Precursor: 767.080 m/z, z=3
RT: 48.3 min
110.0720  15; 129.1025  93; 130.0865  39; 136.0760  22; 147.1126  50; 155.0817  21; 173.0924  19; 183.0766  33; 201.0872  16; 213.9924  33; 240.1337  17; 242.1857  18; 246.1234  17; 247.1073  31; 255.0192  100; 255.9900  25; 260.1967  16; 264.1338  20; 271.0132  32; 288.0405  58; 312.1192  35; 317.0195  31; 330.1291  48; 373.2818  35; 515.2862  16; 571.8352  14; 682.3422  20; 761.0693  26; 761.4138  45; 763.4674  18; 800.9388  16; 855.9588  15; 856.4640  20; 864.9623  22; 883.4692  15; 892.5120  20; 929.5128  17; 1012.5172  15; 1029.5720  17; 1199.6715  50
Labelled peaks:
y(1)	147.11
y(2)	260.20
y(3)	373.28
y(6)	763.47
y(7)	892.51
y(8)	1029.57
y(8)++	515.29
y(9)++	571.84
y(14)++	864.96
b(2)	201.09
b(3)	330.13
y(1)-H2O	129.10
y(1)-NH3	130.09
y(2)-H2O	242.19
y(14)-H2O++	855.96
b(2)-H2O	183.08
b(3)-H2O	312.12
b(6)-H2O	682.34
a(2)	173.09
p-H2O+++	761.07
imm H	110.07
y(14)-H2O++ M+1	856.46
Leading candidate: EAELKEAEKELHEKFDLLK (secure)
PTMs: none | Elemental formula: C103H167N25O34 | Protein match: Septin-11 (SEPTIN11, Q9NVA2) | Position in protein: 353-371

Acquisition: The origin of the sample is Homo sapiens. Digestion protease: trypsin. Note that fragmentation was by HCD.